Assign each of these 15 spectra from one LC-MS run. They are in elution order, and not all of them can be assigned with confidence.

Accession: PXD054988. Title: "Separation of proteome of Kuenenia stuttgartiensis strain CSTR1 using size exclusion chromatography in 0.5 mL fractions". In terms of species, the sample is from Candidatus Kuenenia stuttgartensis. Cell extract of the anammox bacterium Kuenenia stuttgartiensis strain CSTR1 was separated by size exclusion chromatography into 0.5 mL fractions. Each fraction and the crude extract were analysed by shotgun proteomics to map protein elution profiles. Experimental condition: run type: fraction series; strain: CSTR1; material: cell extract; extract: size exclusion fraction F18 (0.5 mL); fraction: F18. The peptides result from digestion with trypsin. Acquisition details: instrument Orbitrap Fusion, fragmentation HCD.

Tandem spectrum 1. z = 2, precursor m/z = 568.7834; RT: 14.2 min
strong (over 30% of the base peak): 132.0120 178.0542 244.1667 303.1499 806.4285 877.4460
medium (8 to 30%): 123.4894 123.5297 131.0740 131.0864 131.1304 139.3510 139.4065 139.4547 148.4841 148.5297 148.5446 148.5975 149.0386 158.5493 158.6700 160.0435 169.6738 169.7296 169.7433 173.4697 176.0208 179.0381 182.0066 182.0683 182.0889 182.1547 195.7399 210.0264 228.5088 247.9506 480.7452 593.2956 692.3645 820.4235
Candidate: ASTGGAVYGEPK
Confidence: 85%
Neutral mass: 1135.552 Da
Explained peaks:
244.17,y2
593.30,y5
692.36,y6
820.42,y8
877.45,y9
480.75,y10-18^2

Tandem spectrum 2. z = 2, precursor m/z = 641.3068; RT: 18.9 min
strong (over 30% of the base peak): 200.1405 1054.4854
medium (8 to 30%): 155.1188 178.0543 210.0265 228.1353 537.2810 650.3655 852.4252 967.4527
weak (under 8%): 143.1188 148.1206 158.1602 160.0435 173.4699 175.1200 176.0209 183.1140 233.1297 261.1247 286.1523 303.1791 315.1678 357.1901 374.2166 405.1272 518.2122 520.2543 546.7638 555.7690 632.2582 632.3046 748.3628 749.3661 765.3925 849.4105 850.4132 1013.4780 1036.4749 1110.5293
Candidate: (cam)-GISDSDIYAQR
Confidence: 65%
Neutral mass: 1280.599 Da
Explained peaks:
175.12,y1
303.18,y2
374.22,y3
537.28,y4
650.37,y5
765.39,y6
852.43,y7
967.45,y8
1054.49,y9
228.14,b2
315.17,b3
632.26,b6
286.15,y2-17
357.19,y3-17
520.25,y4-17
748.36,y6-17
1036.47,y9-18
200.14,a2
632.30,parent-18^2
405.13,int(SDSD)

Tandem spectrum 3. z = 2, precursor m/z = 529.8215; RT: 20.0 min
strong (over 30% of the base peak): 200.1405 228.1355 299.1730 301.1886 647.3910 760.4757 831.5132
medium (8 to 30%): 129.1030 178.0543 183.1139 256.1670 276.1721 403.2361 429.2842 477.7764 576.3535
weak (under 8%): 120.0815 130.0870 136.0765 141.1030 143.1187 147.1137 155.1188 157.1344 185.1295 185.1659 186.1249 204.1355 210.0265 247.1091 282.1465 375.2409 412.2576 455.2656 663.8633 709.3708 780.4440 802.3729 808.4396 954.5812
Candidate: unidentified
Neutral mass: 1057.628 Da

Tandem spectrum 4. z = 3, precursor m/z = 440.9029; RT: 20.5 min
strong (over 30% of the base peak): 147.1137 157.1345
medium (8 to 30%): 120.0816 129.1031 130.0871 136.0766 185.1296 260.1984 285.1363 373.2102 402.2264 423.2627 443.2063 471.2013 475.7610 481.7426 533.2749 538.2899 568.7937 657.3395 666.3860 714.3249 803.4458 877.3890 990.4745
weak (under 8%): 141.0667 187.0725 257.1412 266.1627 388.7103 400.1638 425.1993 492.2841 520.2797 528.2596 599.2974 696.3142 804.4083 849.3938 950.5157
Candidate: ALADFHKDYLK
Confidence: 99%
Neutral mass: 1319.687 Da
Explained peaks:
147.11,y1
260.20,y2
423.26,y3
538.29,y4
666.39,y5
803.45,y6
402.23,y6^2
950.52,y7
475.76,y7^2
533.27,y8^2
568.79,y9^2
185.13,b2
129.10,y1-18
130.09,y1-17
520.28,y4-18
157.13,a2
187.07,int(AD)
257.14,int(FH-28)
266.16,int(HK)
285.14,int(FH)
400.16,int(DFH)
471.20,int(ADFH)
528.26,int(DFHK)
120.08,immonium F
136.08,immonium Y

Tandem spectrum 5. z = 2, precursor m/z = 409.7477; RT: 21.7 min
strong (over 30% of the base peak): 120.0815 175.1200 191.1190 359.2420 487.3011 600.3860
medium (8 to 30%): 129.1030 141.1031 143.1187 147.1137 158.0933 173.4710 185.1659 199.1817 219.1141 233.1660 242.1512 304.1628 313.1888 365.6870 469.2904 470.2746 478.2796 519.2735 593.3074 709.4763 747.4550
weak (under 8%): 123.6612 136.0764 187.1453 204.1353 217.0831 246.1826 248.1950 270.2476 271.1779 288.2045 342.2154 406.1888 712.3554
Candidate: AFIQALR
Confidence: 95%
Neutral mass: 817.481 Da
Explained peaks:
175.12,y1
288.20,y2
359.24,y3
487.30,y4
600.39,y5
747.46,y6
219.11,b2
158.09,y1-17
271.18,y2-17
342.22,y3-17
469.29,y4-18
470.27,y4-17
191.12,a2
242.15,int(IQ)
313.19,int(IQA)
120.08,immonium F

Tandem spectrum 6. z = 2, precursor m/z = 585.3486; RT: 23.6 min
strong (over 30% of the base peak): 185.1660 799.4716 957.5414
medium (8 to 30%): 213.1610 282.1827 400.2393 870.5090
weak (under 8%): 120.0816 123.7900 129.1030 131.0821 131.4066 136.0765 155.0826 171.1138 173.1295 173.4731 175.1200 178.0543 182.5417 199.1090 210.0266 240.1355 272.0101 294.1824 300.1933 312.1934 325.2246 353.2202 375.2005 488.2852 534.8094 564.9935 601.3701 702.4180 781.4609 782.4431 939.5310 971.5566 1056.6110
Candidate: LVSAPTLLAER
Confidence: 99%
Neutral mass: 1168.683 Da
Explained peaks:
175.12,y1
375.20,y3
488.29,y4
601.37,y5
702.42,y6
799.47,y7
400.24,y7^2
870.51,y8
957.54,y9
1056.61,y10
213.16,b2
300.19,b3
781.46,y7-18
782.44,y7-17
939.53,y9-18
282.18,b3-18
353.22,b4-18
185.17,a2
171.11,int(PT-28)
199.11,int(PT)
294.18,int(PTL-18)
312.19,int(PTL)

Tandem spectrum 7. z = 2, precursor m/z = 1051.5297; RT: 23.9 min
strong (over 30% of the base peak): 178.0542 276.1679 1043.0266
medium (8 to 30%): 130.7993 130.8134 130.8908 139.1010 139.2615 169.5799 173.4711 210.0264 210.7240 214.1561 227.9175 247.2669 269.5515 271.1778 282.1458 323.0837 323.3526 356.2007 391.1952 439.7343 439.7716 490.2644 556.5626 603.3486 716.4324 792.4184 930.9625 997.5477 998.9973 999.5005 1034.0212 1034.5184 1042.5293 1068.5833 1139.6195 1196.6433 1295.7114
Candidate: QIYDGTEVQASH(cam)ILVDTR
Confidence: 75%
Neutral mass: 2101.045 Da
Explained peaks:
276.17,y2
391.20,y3
490.26,y4
603.35,y5
716.43,y6
997.55,y8
1068.58,y9
1196.64,y10
1295.71,y11
930.96,y16^2
214.16,a2
1042.53,parent-18^2
1043.03,parent-17^2

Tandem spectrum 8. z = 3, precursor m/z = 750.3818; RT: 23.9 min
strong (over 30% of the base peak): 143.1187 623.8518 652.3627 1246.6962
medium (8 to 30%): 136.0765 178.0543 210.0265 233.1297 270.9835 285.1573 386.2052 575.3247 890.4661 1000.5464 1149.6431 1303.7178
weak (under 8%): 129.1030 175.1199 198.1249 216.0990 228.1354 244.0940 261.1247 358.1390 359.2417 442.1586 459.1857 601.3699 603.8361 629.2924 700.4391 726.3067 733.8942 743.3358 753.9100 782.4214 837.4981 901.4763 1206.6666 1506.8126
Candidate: (cam)-LNTNENPYPPSQHVLEAIR
Confidence: 70%
Neutral mass: 2248.124 Da
Explained peaks:
175.12,y1
359.24,y3
601.37,y5
700.44,y6
837.50,y7
1149.64,y10
575.32,y10^2
1246.70,y11
623.85,y11^2
1506.81,y13
753.91,y13^2
285.16,b2
386.21,b3
629.29,b5
743.34,b6
726.31,b6-17
143.12,a1
216.10,int(NT)
233.13,int(PY-28)
244.09,int(NE)
261.12,int(PY)
358.14,int(NEN)
459.19,int(NTNE)
136.08,immonium Y

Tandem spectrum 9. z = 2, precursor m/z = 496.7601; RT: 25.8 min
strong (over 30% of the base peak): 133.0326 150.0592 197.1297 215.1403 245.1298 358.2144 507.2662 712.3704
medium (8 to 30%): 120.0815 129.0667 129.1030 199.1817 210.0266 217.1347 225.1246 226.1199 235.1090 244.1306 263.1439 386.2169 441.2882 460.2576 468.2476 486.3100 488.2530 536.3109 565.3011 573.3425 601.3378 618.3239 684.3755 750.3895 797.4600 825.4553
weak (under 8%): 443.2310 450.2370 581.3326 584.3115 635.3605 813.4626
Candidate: EIDKPFLM
Confidence: 99%
Neutral mass: 991.506 Da
Explained peaks:
150.06,y1
263.14,y2
507.27,y4
635.36,y5
750.39,y6
225.12,b2-18
468.25,b4-18
565.30,b5-18
712.37,b6-18
825.46,b7-18
215.14,a2
488.25,parent-17^2
217.13,int(PF-28)
244.13,int(DK)
245.13,int(PF)
358.21,int(PFL)
486.31,int(KPFL)
120.08,immonium F

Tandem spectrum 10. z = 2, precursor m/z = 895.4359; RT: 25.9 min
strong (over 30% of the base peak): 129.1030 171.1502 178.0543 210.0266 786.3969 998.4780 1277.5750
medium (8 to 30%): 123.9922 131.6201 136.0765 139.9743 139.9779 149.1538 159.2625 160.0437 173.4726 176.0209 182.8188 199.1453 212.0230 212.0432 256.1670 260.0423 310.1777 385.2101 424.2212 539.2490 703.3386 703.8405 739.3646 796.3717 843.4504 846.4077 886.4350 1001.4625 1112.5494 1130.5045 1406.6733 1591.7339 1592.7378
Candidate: VVGEKFEDFSLDNYK
Confidence: 99%
Neutral mass: 1788.857 Da
Explained peaks:
310.18,y2
424.22,y3
539.25,y4
739.36,y6
886.44,y7
1001.46,y8
1130.50,y9
1277.58,y10
703.34,y11^2
1591.73,y13
796.37,y13^2
199.15,b2
256.17,b3
385.21,b4
129.10,y1-18
171.15,a2
136.08,immonium Y
703.84,y11^2 13C
1592.74,y13 13C

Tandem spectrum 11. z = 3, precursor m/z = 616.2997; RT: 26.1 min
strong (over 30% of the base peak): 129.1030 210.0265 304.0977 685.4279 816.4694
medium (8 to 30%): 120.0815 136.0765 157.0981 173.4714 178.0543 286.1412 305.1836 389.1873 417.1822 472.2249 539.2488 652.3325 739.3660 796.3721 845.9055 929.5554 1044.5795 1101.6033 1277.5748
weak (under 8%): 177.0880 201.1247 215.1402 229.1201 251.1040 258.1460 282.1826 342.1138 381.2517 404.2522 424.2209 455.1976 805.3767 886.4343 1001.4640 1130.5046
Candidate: GVVGEKFEDFSLDNYK
Confidence: 99%
Neutral mass: 1845.877 Da
Explained peaks:
424.22,y3
539.25,y4
652.33,y5
739.37,y6
886.43,y7
1001.46,y8
1130.50,y9
1277.57,y10
796.37,y13^2
845.91,y14^2
157.10,b2
129.10,a2
286.14,int(VGE)
120.08,immonium F
136.08,immonium Y

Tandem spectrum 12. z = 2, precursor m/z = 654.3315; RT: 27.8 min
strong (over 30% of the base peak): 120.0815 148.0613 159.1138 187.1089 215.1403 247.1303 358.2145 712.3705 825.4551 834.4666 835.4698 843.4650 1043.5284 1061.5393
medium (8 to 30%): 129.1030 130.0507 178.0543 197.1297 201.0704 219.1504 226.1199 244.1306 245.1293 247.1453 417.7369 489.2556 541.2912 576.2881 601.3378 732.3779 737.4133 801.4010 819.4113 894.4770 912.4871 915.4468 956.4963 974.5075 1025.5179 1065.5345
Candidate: EIDKPFLMSVE
Confidence: 99%
Neutral mass: 1306.648 Da
Explained peaks:
148.06,y1
247.13,y2
1065.53,y9
843.47,b7
974.51,b8
1061.54,b9
130.05,y1-18
712.37,b6-18
825.46,b7-18
956.50,b8-18
1043.53,b9-18
215.14,a2
159.11,int(SV-28)
187.11,int(SV)
244.13,int(DK)
245.13,int(PF)
358.21,int(PFL)
489.26,int(PFLM)
576.29,int(PFLMS)
120.08,immonium F

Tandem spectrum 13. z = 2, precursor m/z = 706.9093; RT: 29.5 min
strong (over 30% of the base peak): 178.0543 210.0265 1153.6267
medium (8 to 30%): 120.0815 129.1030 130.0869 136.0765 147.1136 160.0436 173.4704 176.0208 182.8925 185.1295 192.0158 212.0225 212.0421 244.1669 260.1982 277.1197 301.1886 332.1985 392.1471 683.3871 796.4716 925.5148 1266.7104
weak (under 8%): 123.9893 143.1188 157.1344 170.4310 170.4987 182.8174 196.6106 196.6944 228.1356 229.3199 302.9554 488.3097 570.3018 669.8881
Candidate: (cam)-NRLELLELDLK
Confidence: 40%
Could also be: NRLE(cam)LLELDLK (prob. 5%)
Neutral mass: 1411.804 Da
Explained peaks, taking the likeliest candidate:
147.11,y1
260.20,y2
488.31,y4
570.30,b4
683.39,b5
796.47,b6
925.51,b7
1153.63,b9
1266.71,b10
129.10,y1-18
130.09,y1-17

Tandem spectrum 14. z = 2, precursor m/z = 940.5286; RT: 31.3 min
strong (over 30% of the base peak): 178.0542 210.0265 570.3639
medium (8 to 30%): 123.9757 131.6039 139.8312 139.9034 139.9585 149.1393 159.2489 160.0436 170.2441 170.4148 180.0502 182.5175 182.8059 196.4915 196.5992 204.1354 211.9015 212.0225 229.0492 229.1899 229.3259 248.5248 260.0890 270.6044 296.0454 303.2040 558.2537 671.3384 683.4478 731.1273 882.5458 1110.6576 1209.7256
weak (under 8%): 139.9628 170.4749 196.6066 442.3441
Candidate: unidentified
Neutral mass: 1879.043 Da

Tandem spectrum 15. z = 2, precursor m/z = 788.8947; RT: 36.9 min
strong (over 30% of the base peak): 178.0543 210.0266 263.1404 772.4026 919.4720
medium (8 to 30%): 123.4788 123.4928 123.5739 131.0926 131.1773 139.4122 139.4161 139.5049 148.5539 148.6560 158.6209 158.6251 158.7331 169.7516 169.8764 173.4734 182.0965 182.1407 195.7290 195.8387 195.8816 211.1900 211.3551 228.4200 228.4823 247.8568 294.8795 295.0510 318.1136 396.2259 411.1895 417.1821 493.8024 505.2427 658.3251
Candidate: QIDAMVFPGIQGGPF
Confidence: 65%
Neutral mass: 1575.775 Da
Explained peaks:
263.14,y2
505.24,y5
772.40,y8
919.47,y9
658.33,b6
411.19,b4-17
318.11,int(DAM)
396.23,int(PGIQ)
417.18,int(DAMV)